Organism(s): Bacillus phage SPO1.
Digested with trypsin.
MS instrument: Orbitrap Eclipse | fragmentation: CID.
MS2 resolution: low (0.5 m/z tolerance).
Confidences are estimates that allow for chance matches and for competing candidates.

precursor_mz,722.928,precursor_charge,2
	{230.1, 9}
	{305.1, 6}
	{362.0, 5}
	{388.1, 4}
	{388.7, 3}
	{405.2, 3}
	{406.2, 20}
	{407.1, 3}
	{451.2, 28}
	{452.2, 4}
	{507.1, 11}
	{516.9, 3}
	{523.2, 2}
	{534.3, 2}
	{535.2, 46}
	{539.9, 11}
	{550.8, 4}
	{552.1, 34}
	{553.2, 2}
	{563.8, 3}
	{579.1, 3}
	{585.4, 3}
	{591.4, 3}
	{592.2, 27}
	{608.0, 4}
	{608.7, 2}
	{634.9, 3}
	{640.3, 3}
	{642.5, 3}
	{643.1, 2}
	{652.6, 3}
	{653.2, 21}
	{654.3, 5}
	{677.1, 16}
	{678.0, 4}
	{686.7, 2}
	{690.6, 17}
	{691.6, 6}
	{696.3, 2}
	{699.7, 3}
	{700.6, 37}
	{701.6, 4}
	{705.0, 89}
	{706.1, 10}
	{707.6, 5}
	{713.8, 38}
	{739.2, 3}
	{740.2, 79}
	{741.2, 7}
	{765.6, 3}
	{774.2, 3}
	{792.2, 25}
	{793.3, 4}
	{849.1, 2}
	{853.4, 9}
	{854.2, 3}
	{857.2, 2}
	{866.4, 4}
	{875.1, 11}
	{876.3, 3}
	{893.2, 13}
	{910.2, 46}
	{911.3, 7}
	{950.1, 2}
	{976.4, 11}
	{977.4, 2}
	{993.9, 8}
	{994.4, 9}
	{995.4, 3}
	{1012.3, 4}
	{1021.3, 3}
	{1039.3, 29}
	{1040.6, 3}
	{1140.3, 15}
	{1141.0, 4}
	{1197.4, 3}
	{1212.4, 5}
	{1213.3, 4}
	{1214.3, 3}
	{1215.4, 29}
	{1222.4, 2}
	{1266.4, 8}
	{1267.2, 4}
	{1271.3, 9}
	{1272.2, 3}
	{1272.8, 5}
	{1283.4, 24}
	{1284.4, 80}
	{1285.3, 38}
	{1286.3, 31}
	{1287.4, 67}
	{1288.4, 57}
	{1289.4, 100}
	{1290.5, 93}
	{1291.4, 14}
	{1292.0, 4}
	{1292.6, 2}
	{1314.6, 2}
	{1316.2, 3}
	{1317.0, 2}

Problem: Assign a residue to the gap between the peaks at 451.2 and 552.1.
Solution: It works out to 100.9, which fits threonine (T) (residue mass 101.0).

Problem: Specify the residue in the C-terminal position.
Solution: Residue: lysine (K).

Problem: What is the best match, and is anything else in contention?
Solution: (tmtpro)-TEGISTTK(tmtpro) - almost certain

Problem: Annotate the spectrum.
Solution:
451.2,y1
552.1,y2
653.2,y3
740.2,y4
853.4,y5
910.2,y6
1039.3,y7
406.2,b1
535.2,b2
592.2,b3
705.0,b4
792.2,b5
893.2,b6
994.4,b7
1021.3,y7-18
774.2,b5-18
875.1,b6-18
976.4,b7-18
507.1,a2
713.8,precursor-18^2
407.1,b1 isotope
452.2,y1 isotope
553.2,y2 isotope
654.3,y3 isotope
706.1,b4 isotope
741.2,y4 isotope
793.3,b5 isotope
876.3,b6-18 isotope
911.3,y6 isotope
977.4,b7-18 isotope
995.4,b7 isotope

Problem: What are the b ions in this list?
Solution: b1, b2, b3, b4, b5, b6 and b7.

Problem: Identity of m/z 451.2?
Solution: Assignment for m/z 451.2: y1, i.e. the last residue (K), charge 1+.

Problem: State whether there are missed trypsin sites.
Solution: It has none.

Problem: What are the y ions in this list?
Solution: y1, y2, y3, y4, y5, y6 and y7.